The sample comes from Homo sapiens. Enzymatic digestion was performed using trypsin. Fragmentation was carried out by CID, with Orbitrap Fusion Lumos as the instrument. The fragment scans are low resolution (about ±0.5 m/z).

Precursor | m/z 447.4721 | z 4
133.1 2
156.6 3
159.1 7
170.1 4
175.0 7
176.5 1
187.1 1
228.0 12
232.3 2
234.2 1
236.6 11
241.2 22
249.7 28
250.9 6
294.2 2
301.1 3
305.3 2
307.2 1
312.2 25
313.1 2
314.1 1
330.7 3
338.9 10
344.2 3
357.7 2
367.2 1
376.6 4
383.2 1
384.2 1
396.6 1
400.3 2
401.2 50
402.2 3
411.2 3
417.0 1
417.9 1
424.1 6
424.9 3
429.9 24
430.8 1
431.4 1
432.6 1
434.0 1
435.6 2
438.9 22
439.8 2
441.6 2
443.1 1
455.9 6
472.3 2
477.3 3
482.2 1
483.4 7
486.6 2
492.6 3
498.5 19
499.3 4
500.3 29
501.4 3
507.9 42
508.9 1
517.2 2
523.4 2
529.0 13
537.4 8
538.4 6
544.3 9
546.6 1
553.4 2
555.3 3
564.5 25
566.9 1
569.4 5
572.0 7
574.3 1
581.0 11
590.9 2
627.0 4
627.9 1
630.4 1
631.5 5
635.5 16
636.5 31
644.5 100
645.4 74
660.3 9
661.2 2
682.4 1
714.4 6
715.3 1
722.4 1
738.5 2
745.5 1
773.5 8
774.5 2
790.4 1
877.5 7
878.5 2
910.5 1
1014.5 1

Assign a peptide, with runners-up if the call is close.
{"(tmt)-NGVC(cam)LHYSEWHR": 0.99}

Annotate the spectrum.
644.5 y9²⁺ | 401.2 b2 | 507.9 y7²⁺ | 636.5 b9-H2O²⁺ | 500.3 b3 | 249.7 y3²⁺ | 564.5 y8²⁺ | 312.2 y2 | 429.9 y9³⁺ | 581.0 b8²⁺ | 338.9 y7³⁺ | 660.3 b4 | 537.4 b7²⁺ | 773.5 b5 | 877.5 y6 | 159.1 imm. W | 455.9 b6²⁺ | 714.4 y5 | 402.2 b2 iso1 | 344.2 b1 | 555.3 y8-H2O²⁺ | 156.6 y2²⁺ | 501.4 b3 iso1 | 357.7 y5²⁺ | 472.3 a3 | 878.5 y6 iso1 | 774.5 b5 iso1 | 661.2 b4 iso1 | 715.3 y5 iso1